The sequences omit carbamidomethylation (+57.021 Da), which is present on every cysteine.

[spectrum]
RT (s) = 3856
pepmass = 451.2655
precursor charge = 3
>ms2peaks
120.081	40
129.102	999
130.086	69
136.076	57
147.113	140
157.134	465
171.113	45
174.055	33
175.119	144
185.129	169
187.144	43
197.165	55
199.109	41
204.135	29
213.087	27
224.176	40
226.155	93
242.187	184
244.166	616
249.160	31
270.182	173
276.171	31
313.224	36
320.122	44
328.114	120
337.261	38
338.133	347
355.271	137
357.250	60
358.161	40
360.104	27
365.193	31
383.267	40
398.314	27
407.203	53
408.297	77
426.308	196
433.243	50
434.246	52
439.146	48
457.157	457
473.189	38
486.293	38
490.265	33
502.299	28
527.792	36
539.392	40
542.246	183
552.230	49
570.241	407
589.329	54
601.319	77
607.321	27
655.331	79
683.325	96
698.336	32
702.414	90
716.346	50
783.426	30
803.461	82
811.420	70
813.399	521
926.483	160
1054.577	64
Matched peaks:
147.113 y1
244.166 y2
357.250 y3
486.293 y4
601.319 y5
716.346 y6
813.399 y7
407.203 y7(2+)
926.483 y8
1054.577 y9
527.792 y9(2+)
185.129 b2
426.308 b4
539.392 b5
129.102 y1-H2O
130.086 y1-NH3
226.155 y2-H2O
698.336 y6-H2O
408.297 b4-H2O
157.134 a2
398.314 a4
313.224 internal AIK
328.114 internal PDD
355.271 internal IKL
358.161 internal DQ[+0.9840]I
360.104 internal DDQ[+0.9840]
457.157 internal PDDQ[+0.9840]
473.189 internal DDQ[+0.9840]I
570.241 internal PDDQ[+0.9840]I
Leading candidate: LAIKLPDDQ[+0.9840]IPK (confidence 0.99)
Mods: deamidation on Q9
Theoretical neutral mass: 1350.7759 Da
Explained intensity: 68%
From protein: ATP-dependent 6-phosphofructokinase, platelet type (PFKP, Q01813)
Taxon: Homo sapiens
Measured neutral mass: 1350.775 Da
Order not fixed by the main ion series: L1-A2

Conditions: The sample was sourced from Homo sapiens. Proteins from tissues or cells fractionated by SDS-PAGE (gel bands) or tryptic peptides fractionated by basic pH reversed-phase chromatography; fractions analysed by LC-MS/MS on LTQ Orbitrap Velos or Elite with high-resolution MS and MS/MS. Sample conditions: clinical group: histologically normal; time: fetal; material: heart; extract: basic reversed-phase peptide fractionation; method: basic reversed-phase fractionation, LTQ Orbitrap Elite; fraction: 04. Protease for the digest: trypsin. Precursor fragmentation: HCD.